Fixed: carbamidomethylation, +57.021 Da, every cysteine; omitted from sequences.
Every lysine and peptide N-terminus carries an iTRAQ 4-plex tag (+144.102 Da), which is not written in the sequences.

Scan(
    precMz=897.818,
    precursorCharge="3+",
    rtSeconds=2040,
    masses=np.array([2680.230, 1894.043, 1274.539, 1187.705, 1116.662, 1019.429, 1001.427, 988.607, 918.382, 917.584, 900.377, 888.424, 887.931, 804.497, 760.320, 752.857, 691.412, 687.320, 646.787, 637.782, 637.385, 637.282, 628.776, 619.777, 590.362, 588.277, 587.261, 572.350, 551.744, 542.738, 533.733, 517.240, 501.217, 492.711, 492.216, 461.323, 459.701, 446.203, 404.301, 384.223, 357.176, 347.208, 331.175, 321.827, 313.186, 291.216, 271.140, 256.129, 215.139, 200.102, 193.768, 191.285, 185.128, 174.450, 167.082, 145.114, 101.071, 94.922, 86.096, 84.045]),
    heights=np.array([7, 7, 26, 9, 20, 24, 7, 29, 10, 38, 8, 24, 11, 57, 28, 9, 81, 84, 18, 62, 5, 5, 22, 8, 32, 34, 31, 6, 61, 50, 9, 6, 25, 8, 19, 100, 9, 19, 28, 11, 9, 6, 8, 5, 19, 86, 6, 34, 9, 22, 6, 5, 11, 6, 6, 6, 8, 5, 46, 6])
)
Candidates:
* AN(deam)DAAGDGTTTATVLAQAIITEGLK (confidence 0.98)
PTMs: deamidation on N2
Chemical formula: C109[13C]6H195N29[15N]2O42
Explained intensity: 59%
Order not fixed by the main ion series: A1-N2, G6-D7, G8-T9, T11-L15
Marked peaks: y3 461.323, y1 291.216, y5 691.412, y6 804.497, L/I immonium 86.096, y7 917.584, b5 588.277, y4 590.362, y8 988.607, y2 404.301, b7 760.320, b13-H2O 1274.539, b10 1019.429, AQ internal 200.102, y9 1116.662, LAQ internal 313.186, b3 446.203, LAQA internal 384.223, LA internal 185.128, b9 918.382, y10 1187.705, IT internal 215.139, b2 331.175, Q immonium 101.071, b9-H2O 900.377, b10-H2O 1001.427, AQA internal 271.140, b4 517.240, E-H2O immonium 84.045, y4-H2O 572.350

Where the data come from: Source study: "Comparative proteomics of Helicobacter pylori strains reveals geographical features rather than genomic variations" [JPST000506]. Sample details: organism: Helicobacter pylori. The digestion used trypsin.